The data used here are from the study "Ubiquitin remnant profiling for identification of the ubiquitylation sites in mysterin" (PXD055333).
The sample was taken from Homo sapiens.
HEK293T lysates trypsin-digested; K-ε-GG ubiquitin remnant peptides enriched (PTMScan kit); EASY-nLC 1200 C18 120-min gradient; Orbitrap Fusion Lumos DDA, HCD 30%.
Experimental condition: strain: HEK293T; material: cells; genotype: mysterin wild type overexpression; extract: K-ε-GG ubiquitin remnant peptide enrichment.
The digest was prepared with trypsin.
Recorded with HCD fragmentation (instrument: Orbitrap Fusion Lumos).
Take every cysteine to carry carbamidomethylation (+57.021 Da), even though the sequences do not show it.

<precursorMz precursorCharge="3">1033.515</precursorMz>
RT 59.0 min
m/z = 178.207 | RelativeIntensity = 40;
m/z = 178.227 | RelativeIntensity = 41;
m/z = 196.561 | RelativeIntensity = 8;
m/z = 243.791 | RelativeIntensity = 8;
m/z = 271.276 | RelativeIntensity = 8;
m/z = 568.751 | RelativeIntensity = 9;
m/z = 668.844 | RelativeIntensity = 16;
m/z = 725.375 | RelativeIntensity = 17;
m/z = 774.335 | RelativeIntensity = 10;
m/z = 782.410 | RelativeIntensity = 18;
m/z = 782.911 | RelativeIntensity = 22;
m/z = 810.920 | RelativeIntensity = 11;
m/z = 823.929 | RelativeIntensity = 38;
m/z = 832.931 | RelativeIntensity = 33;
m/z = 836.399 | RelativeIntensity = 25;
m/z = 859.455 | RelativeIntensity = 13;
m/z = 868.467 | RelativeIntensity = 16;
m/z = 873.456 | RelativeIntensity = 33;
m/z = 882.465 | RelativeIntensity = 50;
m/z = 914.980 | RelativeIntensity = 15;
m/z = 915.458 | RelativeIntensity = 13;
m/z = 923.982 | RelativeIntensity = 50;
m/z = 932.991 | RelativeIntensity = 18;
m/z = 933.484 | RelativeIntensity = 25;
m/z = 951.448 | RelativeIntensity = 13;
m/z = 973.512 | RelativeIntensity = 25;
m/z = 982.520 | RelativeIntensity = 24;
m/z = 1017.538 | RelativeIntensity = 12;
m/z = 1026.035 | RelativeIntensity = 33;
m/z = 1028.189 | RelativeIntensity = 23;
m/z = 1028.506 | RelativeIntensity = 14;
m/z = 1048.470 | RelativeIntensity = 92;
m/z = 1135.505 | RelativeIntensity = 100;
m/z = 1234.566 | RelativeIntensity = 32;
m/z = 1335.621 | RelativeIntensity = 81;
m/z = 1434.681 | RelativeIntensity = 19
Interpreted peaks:
y9: 836.40
y11 +PD: 1048.47
y12 +S: 1135.51
y13 +V: 1234.57
y14 +T: 1335.62
y15 +V: 1434.68
b11++: 668.84
b12++ +L: 725.38
b13++ +N: 782.41
b14++ +T: 832.93
b15++ +V: 882.47
b16++ +T: 932.99
b17++ +V: 982.52
b18++ +S: 1026.04
b14-H2O++: 823.93
b15-H2O++: 873.46
b16-H2O++: 923.98
b17-H2O++: 973.51
b18-NH3++: 1017.54
b13++ iso1: 782.91
b16++ iso1: 933.48
Possible identities:
1. LK(gg)TNHIGHTGYLNTVTVSPDGSLCASGGK (prob. 0.90)
Mods: a diglycine remnant of ubiquitin on K2 | Theoretical neutral mass: 3097.5251 Da | Backbone bonds with an ion: 9 of 28 | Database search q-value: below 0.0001 | Source protein: Small ribosomal subunit protein RACK1 (RACK1, P63244) | Location: 184-212 | Order not shown by the fragments: L1-Y11, P19-D20, G21-K29